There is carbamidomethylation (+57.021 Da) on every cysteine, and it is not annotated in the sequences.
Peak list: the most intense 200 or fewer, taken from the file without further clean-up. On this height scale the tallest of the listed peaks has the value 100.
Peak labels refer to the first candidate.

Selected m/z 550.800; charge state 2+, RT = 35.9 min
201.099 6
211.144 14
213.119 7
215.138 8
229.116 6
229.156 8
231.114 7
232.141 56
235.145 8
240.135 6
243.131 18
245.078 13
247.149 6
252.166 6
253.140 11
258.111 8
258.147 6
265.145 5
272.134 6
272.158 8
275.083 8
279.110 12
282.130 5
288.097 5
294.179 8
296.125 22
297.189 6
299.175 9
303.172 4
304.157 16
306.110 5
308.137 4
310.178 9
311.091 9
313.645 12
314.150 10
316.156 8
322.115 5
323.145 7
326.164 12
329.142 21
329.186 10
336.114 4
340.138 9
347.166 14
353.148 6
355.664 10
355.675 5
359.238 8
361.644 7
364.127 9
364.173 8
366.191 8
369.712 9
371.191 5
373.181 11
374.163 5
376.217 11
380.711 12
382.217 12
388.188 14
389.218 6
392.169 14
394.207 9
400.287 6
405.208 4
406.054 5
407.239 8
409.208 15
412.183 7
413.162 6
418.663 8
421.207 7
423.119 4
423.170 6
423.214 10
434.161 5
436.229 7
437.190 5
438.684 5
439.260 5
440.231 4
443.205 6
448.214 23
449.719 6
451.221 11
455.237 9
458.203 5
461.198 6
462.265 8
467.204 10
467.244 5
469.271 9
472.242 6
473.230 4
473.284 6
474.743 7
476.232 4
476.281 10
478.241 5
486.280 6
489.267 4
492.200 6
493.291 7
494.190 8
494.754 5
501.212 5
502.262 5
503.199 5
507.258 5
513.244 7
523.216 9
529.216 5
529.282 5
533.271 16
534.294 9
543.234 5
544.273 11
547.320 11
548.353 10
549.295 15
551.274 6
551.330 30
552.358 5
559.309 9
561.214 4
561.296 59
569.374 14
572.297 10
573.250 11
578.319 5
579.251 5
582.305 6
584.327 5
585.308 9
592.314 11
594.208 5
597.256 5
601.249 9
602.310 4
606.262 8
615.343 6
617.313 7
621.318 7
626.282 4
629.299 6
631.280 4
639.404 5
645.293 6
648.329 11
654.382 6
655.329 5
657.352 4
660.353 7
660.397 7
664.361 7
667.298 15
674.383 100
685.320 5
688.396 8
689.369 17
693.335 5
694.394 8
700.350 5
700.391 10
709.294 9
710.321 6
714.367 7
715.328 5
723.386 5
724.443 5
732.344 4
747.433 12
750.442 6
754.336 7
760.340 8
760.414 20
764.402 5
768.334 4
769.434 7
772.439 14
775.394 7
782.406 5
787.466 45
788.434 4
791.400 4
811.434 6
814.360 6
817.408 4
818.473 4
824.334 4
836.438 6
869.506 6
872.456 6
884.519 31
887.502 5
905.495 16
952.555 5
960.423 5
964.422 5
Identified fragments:
- 232.14: y2 +GR
- 347.17: y3 +D
- 448.21: y4 +T
- 561.30: y5 +L
- 674.38: y6 +L
- 787.47: y7 +L
- 884.52: y8 +P
- 486.28: y9^2 +S
- 544.27: y5-17
- 657.35: y6-17
- 329.19: y6-17^2
- 296.13: b3-18
- 409.21: b4-18
Likeliest peptide: ESPLLLTDGR
Posterior probability: 99%
PTMs: none | Elemental formula: C47H81N13O17 | Theoretical neutral mass: 1099.5873 Da | Cleavages seen: 8 of 9 | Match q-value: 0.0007

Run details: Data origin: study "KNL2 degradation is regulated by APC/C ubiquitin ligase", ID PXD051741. Origin (species): Arabidopsis thaliana. Experimental condition: extract: IgG bead affinity purification, in-gel tryptic digest. The protein sample was treated with trypsin for digestion. The instrument was maXis.